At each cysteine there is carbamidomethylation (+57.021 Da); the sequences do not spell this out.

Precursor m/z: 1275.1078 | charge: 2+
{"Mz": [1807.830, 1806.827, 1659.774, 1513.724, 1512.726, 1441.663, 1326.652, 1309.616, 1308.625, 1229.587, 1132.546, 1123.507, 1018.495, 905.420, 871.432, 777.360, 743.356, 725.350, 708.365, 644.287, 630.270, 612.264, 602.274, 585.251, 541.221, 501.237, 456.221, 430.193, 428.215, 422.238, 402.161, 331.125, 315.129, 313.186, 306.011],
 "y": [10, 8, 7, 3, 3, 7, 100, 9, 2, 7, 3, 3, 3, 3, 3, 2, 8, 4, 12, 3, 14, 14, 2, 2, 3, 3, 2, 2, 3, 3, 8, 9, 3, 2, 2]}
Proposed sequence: EVSDQAIFFADPPNFYGTQFAGK
Reliability: 99%
Modified residues: none
Chemical formula: C119H165N27O36
Calculated mass: 2548.1911 Da
Mass error: +3.9 ppm
Share of listed intensity explained: 93%
Backbone bonds with an ion: 12 of 22
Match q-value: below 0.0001
Source protein: Sugar ABC transporter, periplasmic sugar-binding protein (BruAb1_0230, Q57FE7)
Residues the ladder does not order: E1-A6, G17-Q19, F20-K23
Explained peaks: 422.238 = y4; 708.365 = y7; 871.432 = y8; 1018.495 = y9; 1132.546 = y10; 1229.587 = y11; 1326.652 = y12; 1441.663 = y13; 1512.726 = y14; 1659.774 = y15; 1806.827 = y16; 630.270 = b6; 743.356 = b7; 1308.625 = y12-H2O; 1309.616 = y12-NH3; 541.221 = b5-H2O; 612.264 = b6-H2O; 725.350 = b7-H2O; 602.274 = a6; 313.186 = internal-QAI; 315.129 = internal-DQA; 331.125 = internal-SDQ; 402.161 = internal-SDQA; 428.215 = internal-DQAI; 430.193 = internal-VSDQ; 456.221 = internal-PPNF; 1513.724 = y14 isotope; 1807.830 = y16 isotope

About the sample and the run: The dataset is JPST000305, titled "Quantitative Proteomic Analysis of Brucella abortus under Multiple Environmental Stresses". Sample: Brucella abortus. Brucella abortus was exposed for 3 h to seven single stresses (serum, nutrient starvation, acid/heat/salt/osmotic, peroxide/nitric oxide, oxygen deficiency, iron limitation, polymyxin B) and a combined multi-stress, then compared with a control grown in tryptic soy broth. Label-free proteomics quantified the proteome changes, with two biological and two technical replicates per condition. Cells were washed, sonicated in lysis buffer, then proteins were reduced, alkylated and trypsin-digested in solution. Nano-LC C18, 195 min gradient, Q Exactive HF, data-dependent top-15 HCD, label-free quantification with Proteome Discoverer/SEQUEST. Sample conditions: strain: 104-M; material: cells. Proteins were cut into peptides with trypsin.